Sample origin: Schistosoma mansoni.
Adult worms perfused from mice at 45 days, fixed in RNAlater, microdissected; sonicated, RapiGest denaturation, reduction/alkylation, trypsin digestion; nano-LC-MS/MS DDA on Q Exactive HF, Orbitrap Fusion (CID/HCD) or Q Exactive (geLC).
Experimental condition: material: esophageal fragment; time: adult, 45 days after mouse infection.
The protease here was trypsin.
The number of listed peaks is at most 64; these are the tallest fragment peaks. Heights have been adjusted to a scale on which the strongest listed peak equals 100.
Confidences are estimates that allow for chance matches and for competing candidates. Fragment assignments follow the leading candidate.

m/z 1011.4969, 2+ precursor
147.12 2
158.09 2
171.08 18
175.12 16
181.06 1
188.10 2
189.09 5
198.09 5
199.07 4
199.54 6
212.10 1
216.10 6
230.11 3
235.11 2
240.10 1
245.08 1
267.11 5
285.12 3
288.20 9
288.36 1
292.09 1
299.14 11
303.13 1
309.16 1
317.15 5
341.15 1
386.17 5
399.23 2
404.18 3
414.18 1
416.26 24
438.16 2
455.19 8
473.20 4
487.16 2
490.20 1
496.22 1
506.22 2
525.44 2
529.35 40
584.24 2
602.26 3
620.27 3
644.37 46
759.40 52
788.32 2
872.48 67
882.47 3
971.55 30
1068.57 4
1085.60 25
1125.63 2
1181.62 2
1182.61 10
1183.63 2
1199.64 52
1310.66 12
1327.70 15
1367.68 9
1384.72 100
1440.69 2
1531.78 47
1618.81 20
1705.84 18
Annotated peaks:
m/z 175.12: y1+
m/z 288.20: y2+
m/z 416.26: y3+
m/z 529.35: y4+
m/z 644.37: y5+
m/z 759.40: y6+
m/z 872.48: y7+
m/z 971.55: y8+
m/z 1085.60: y9+
m/z 1199.64: y10+
m/z 1327.70: y11+
m/z 1384.72: y12+
m/z 1531.78: y13+
m/z 1618.81: y14+
m/z 1705.84: y15+
m/z 189.09: b2+
m/z 317.15: b3+
m/z 404.18: b4+
m/z 158.09: y1-NH3+
m/z 399.23: y3-NH3+
m/z 1068.57: y9-NH3+
m/z 1181.62: y10-H2O+
m/z 1182.61: y10-NH3+
m/z 1310.66: y11-NH3+
m/z 1367.68: y12-NH3+
m/z 171.08: b2-H2O+
m/z 299.14: b3-H2O+
m/z 386.17: b4-H2O+
m/z 473.20: b5-H2O+
m/z 620.27: b6-H2O+
m/z 188.10: int. QS-CO
m/z 198.09: int. QS-H2O
m/z 212.10: int. TQ-H2O
m/z 216.10: int. QS
m/z 230.11: int. TQ
m/z 235.11: int. SF
m/z 285.12: int. QSS-H2O
m/z 303.13: int. QSS
Top candidate: STQSSFGQNNVIDDIQLR
Assignment confidence: 99%
Modifications: none
Chemical formula: C84H136N26O32
Theoretical neutral mass: 2020.9814 Da
Backbone bonds with an ion: 16 of 17
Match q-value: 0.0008